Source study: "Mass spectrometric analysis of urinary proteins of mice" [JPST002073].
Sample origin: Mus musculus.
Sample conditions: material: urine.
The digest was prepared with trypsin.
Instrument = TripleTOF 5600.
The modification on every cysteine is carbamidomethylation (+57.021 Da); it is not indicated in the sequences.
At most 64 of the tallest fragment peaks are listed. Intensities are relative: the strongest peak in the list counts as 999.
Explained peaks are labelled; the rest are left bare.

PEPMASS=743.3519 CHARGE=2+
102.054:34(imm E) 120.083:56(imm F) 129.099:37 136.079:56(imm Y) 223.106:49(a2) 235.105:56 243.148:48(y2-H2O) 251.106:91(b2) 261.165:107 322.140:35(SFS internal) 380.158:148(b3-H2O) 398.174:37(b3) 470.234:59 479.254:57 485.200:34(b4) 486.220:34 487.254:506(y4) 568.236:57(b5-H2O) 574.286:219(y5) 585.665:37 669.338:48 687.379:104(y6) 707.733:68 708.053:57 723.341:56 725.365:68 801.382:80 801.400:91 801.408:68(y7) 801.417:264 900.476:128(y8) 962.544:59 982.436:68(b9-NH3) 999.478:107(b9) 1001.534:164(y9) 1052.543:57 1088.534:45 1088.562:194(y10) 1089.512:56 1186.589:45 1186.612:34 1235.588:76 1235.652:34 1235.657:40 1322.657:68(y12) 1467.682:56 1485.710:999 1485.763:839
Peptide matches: {"YSFSTVNLSPENK": "90%"}
Modified residues: none
Elemental formula: C66H100N16O23
Monoisotopic mass: 1484.7147 Da
Error: -17.1 ppm
Share of listed intensity explained: 40%
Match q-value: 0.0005
Protein match: Expressed sequence AI182371 (AI182371, A2AS37)
Residues: 74-86
Protein's organism: Mus musculus
Observed mass: 1484.689 Da